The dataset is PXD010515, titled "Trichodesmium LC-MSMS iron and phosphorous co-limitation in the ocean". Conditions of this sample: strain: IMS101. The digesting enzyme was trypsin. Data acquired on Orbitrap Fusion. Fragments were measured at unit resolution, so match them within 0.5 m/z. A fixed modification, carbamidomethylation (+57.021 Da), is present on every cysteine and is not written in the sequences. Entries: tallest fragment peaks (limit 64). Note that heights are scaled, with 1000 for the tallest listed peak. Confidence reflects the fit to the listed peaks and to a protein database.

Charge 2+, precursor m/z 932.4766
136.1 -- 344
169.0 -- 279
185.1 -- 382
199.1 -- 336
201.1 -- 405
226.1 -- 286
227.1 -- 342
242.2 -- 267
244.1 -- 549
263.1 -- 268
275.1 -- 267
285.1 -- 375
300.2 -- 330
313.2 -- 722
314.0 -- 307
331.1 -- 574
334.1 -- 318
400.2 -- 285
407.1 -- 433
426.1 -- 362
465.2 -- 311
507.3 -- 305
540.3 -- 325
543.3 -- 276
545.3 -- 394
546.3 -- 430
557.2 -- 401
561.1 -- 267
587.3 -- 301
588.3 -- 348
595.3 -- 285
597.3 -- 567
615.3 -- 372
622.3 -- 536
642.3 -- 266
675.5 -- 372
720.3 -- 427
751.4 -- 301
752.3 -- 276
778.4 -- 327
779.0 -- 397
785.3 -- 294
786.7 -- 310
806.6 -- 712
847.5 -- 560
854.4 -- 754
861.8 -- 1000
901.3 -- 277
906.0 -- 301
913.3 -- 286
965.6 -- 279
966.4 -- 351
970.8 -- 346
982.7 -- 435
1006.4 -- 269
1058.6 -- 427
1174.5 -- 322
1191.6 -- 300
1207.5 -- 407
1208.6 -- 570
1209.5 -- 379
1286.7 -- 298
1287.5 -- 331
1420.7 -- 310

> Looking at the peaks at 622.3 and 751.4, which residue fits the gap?
They sit 129.1 apart, and that matches glutamate (E) (residue mass 129.0).

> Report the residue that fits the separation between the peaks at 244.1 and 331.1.
The gap is 87.0, which matches serine (S), residue mass 87.0.

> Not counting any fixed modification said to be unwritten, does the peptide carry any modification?
None.

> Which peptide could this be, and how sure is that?
ENSINVNQTIESQFLK
Estimated confidence: 99%

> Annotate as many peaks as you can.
[(226.1, "b2-H2O"), (242.2, "y2-H2O"), (244.1, "b2"), (313.2, "b3-H2O"), (331.1, "b3"), (407.1, "y3"), (426.1, "b4-H2O"), (540.3, "b5-H2O"), (595.3, "y10-H2O++"), (622.3, "y5"), (751.4, "y6"), (965.6, "y8"), (1207.5, "y10"), (1420.7, "y12")]

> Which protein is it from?
Putative CheA signal transduction histidine kinases (Tery_2347, Q112K7), residues 79 to 94.

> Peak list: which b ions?
b2 and b3.